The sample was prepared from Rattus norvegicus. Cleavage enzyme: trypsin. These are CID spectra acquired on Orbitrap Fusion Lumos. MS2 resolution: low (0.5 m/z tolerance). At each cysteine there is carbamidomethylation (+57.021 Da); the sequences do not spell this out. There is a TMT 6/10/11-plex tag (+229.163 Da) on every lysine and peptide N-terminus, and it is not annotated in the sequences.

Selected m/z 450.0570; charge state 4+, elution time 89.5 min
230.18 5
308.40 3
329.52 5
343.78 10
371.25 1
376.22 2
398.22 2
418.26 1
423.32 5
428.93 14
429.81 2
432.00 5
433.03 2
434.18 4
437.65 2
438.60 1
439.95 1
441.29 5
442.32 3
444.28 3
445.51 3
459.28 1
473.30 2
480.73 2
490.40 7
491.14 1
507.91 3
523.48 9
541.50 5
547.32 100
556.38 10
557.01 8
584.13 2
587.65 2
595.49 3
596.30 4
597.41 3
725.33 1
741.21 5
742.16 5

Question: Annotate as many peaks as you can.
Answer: y2 +PK 473.30, y5 2+ +PSK 507.91, y6 2+ +P 556.38, b2 2+ +VK 343.78, y6-H2O 2+ 547.32

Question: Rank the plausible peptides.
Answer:
#1 VKPPSKPK, 95%